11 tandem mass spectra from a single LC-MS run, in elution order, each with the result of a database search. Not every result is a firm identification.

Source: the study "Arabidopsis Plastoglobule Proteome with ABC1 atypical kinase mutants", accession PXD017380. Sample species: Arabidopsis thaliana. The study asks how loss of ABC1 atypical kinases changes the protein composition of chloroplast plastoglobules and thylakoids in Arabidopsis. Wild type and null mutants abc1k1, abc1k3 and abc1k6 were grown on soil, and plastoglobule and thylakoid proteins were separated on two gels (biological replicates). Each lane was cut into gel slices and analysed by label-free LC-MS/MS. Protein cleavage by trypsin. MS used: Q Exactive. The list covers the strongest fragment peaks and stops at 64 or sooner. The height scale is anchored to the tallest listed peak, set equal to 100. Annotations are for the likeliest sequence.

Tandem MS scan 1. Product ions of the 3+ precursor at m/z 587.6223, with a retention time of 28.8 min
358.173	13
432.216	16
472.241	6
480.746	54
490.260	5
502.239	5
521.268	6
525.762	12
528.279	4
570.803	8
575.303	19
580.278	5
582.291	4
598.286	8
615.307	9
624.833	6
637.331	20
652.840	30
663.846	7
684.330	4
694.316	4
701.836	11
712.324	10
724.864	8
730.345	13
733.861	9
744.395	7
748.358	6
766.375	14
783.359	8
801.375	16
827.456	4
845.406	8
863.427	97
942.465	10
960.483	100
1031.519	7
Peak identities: [(358.173, "internal SK[Formyl]N"), (432.216, "y7^2"), (480.746, "y8^2"), (490.260, "y4"), (598.286, "b6-18"), (637.331, "y5"), (712.324, "b7-18"), (730.345, "b7"), (748.358, "y6-18"), (766.375, "y6"), (783.359, "b8-18"), (801.375, "b8"), (845.406, "y15^2"), (863.427, "y7"), (942.465, "y8-18"), (960.483, "y8"), (1031.519, "y9")]
Leading candidate: ADSVSK[Formyl]NAPPEFQNTK (0.15); alternatively [Formyl]-ADSVSKNAPPEFQNTK (0.10); alternatively ADS[Formyl]VSKNAPPEFQNTK (0.05); alternatively ADSVS[Formyl]KNAPPEFQNTK (0.05); alternatively none of these (0.65)

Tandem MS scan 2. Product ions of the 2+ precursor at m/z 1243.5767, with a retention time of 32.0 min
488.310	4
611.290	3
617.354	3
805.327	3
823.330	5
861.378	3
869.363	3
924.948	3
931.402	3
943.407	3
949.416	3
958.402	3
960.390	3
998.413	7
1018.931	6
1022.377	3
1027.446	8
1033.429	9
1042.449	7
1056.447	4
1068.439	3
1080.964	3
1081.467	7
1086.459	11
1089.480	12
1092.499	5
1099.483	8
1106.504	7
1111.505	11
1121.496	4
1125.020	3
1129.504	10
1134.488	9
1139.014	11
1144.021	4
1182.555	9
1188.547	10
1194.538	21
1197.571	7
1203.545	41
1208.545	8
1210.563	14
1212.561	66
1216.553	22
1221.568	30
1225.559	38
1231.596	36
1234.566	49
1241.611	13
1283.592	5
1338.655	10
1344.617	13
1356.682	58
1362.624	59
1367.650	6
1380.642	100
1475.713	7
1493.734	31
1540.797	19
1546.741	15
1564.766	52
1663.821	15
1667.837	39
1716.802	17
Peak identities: [(488.310, "y4"), (617.354, "y5"), (805.327, "b9-18"), (823.330, "b9"), (924.948, "y18^2"), (1081.467, "y9-17"), (1089.480, "b12-17"), (1092.499, "y21^2"), (1106.504, "b12"), (1194.538, "y11-18"), (1203.545, "b13"), (1212.561, "y11"), (1234.566, "precursor-18^2"), (1283.592, "y12"), (1362.624, "y13-18"), (1380.642, "y13"), (1475.713, "y14-18"), (1493.734, "y14"), (1546.741, "y15-18"), (1564.766, "y15"), (1663.821, "y16"), (1716.802, "b19")]
Leading candidate: GGSTGYDNAVALPAGGRGDEEELVK with an aluminium ion in place of three protons (+23.958 Da); the site is not settled (0.40); alternatively none of these (0.60)

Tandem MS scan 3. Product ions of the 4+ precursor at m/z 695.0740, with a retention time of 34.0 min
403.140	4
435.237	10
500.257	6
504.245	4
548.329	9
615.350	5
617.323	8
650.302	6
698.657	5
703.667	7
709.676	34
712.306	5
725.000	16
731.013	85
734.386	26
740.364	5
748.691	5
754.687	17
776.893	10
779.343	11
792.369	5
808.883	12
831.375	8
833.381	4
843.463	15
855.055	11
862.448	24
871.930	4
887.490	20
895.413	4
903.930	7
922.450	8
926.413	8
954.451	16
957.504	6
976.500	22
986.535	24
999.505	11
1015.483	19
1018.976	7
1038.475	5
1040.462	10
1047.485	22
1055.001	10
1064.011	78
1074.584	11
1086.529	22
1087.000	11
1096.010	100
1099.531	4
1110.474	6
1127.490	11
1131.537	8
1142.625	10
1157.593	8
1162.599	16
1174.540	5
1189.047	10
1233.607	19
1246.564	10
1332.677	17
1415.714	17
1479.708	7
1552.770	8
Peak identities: [(435.237, "y3"), (500.257, "y8^2"), (548.329, "y4"), (698.657, "y17^3"), (712.306, "internal PGETW[Trp->Kynurenin]H"), (731.013, "y18^3"), (734.386, "y6"), (740.364, "y12^2"), (754.687, "y19^3"), (776.893, "y13-64^2"), (808.883, "y13^2"), (831.375, "y21^3"), (855.055, "y22^3"), (862.448, "y7"), (871.930, "y14-64^2"), (895.413, "y14-17^2"), (903.930, "y14^2"), (922.450, "y15-64^2"), (954.451, "y15^2"), (999.505, "y8"), (1015.483, "y17-64^2"), (1018.976, "y16^2"), (1038.475, "y17-18^2"), (1047.485, "y17^2"), (1064.011, "y18-64^2"), (1086.529, "y9"), (1087.000, "y18-18^2"), (1096.010, "y18^2"), (1099.531, "y19-64^2"), (1131.537, "y19^2"), (1189.047, "y20^2"), (1233.607, "y10"), (1246.564, "y21^2"), (1332.677, "y11"), (1415.714, "y12-64"), (1479.708, "y12"), (1552.770, "y13-64")]
Leading candidate: ITADDAPGETW[Trp->Kynurenin]HM[Oxidation]VFSHQGEIPYR (0.90)

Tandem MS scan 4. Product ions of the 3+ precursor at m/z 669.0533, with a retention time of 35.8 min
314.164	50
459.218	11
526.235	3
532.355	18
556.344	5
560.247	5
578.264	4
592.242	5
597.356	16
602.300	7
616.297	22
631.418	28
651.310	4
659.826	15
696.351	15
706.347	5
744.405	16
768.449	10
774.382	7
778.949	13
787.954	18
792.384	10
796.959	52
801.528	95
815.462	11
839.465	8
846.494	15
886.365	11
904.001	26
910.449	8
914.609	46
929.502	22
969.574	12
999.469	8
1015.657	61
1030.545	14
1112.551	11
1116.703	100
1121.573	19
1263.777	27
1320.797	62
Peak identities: [(631.418, "y5"), (768.449, "y15^2"), (787.954, "y16-18^2"), (796.959, "y16^2"), (801.528, "y7"), (846.494, "y17^2"), (904.001, "y18^2"), (914.609, "y8"), (1015.657, "y9"), (1116.703, "y10"), (1263.777, "y11"), (1320.797, "y12")]
Leading candidate: VVDVGGGTGFTTLGIVK[Carbamidomethyl]TVK (0.65); alternatively VVDVGGGTGFTTLGIVKTVK[Carbamidomethyl] (0.05); alternatively none of these (0.30)

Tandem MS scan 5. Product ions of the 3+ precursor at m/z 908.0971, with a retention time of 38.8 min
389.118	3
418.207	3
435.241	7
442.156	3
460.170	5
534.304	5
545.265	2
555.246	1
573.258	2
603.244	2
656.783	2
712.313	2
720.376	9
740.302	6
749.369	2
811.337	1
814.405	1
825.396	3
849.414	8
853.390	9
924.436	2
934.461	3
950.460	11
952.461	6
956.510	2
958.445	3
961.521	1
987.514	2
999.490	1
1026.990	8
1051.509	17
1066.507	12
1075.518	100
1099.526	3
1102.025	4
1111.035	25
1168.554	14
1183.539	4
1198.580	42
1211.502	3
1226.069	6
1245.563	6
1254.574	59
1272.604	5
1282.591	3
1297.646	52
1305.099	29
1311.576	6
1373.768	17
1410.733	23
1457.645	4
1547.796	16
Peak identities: [(418.207, "y3-17"), (435.241, "y3"), (534.304, "y4"), (555.246, "b6-18"), (573.258, "b6"), (603.244, "internal PGETW[Dioxidation]"), (656.783, "b12^2"), (720.376, "y6"), (740.302, "internal PGETW[Dioxidation]H"), (849.414, "y7"), (950.460, "y8"), (1026.990, "y17^2"), (1051.509, "y9"), (1066.507, "y18-18^2"), (1075.518, "y18^2"), (1102.025, "y19-18^2"), (1111.035, "y19^2"), (1168.554, "y20^2"), (1198.580, "y10"), (1226.069, "y21^2"), (1245.563, "y22-18^2"), (1254.574, "y22^2"), (1297.646, "y11"), (1305.099, "y23^2"), (1410.733, "y12"), (1547.796, "y13")]
Leading candidate: ITGDDAPGETW[Dioxidation]HIVFTTEGEVPYR (0.85); alternatively none of these (0.15)

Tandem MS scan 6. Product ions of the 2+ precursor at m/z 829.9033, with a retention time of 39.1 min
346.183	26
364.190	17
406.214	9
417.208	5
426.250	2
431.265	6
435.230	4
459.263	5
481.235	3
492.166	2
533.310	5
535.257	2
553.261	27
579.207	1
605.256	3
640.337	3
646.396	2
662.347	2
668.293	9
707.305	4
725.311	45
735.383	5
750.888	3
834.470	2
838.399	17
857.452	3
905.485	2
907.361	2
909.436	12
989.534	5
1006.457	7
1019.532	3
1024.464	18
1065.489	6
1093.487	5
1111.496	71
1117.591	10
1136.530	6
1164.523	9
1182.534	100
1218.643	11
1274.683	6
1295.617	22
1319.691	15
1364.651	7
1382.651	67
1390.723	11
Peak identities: [(364.190, "b3"), (459.263, "b4-18"), (535.257, "y5-18"), (553.261, "y5"), (668.293, "y6"), (707.305, "y7-18"), (725.311, "y7"), (838.399, "y8"), (909.436, "y9"), (1006.457, "y10-18"), (1024.464, "y10"), (1093.487, "y11-18"), (1111.496, "y11"), (1164.523, "y12-18"), (1182.534, "y12"), (1295.617, "y13"), (1364.651, "y14-18"), (1382.651, "y14")]
Leading candidate: LYSIASS[Formyl]AIGDFGDSK (0.90)

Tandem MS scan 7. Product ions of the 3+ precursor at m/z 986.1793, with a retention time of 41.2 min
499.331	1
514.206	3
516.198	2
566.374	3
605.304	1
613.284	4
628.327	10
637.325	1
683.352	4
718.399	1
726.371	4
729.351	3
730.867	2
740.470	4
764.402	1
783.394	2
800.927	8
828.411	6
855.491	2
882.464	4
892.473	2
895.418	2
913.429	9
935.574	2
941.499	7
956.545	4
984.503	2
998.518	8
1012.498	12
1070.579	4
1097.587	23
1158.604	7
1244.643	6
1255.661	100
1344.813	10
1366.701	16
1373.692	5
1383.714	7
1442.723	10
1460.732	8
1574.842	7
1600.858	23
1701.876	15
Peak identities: [(499.331, "y4"), (516.198, "internal PSDTD"), (613.284, "internal PETGEV"), (628.327, "y12^2"), (683.352, "y13-18^2"), (729.351, "b7"), (730.867, "b14^2"), (740.470, "y7"), (828.411, "b8"), (855.491, "y8"), (941.499, "b9"), (956.545, "y9"), (998.518, "b10"), (1097.587, "b11"), (1158.604, "y11"), (1244.643, "b12"), (1255.661, "y12"), (1366.701, "y13-17"), (1373.692, "b13"), (1383.714, "y13"), (1442.723, "b14-18"), (1460.732, "b14"), (1701.876, "b16")]
Leading candidate: SKPETGEVIGVFESLQPSDTDLGAK[Formyl]VPK (0.90)

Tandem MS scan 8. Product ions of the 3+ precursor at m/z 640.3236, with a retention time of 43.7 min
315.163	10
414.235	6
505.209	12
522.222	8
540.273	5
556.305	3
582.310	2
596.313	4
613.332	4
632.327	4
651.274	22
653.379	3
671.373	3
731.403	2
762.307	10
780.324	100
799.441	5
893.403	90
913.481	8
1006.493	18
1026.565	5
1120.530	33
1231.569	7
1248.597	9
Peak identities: [(315.163, "b4"), (414.235, "b5"), (505.209, "y3-17"), (522.222, "y3"), (540.273, "b7-18"), (651.274, "y4"), (671.373, "b8"), (762.307, "y5-18"), (780.324, "y5"), (799.441, "b9"), (893.403, "y6"), (913.481, "b10"), (1006.493, "y7"), (1026.565, "b11"), (1120.530, "y8"), (1231.569, "y9-17"), (1248.597, "y9")]
Leading candidate: ATAAVGSLQNLIEEW[Dioxidation]ER (0.85); alternatively none of these (0.15)

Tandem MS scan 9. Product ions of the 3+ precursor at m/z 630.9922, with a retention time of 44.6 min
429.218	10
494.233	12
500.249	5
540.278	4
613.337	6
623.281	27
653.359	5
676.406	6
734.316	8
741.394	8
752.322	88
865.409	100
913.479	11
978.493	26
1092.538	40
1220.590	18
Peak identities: [(494.233, "y3"), (540.278, "b7-18"), (623.281, "y4"), (653.359, "b8-18"), (734.316, "y5-18"), (752.322, "y5"), (865.409, "y6"), (913.479, "b10"), (978.493, "y7"), (1092.538, "y8"), (1220.590, "y9")]
Leading candidate: ATAAVGSLQNLIEEW[Trp->Kynurenin]ER (0.40); alternatively none of these (0.60)

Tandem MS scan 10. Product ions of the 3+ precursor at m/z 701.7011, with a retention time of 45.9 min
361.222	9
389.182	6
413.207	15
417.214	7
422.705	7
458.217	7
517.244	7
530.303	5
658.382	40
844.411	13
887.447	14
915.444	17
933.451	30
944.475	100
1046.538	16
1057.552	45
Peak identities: [(389.182, "b3"), (413.207, "internal PSID"), (417.214, "internal PFTA"), (517.244, "b4"), (530.303, "internal PFTAL"), (658.382, "y6"), (844.411, "b7-18"), (887.447, "y8"), (915.444, "b8-18"), (933.451, "b8"), (944.475, "y9"), (1046.538, "b9"), (1057.552, "y10")]
Leading candidate: GLW[Dioxidation]QPFTALLGDNPSIDVK (0.40); alternatively none of these (0.60)

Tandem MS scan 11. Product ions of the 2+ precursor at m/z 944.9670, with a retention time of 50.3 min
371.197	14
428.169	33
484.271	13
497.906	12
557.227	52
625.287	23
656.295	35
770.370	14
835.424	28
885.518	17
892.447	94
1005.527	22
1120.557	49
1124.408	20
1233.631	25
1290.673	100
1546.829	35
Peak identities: [(557.227, "b5"), (625.287, "y5"), (656.295, "b6"), (835.424, "y7"), (892.447, "y8"), (1005.527, "y9"), (1120.557, "y10"), (1233.631, "y11")]
Leading candidate: [Formyl]-NGVEEVLDLGPLSDFEK (0.80); alternatively none of these (0.20)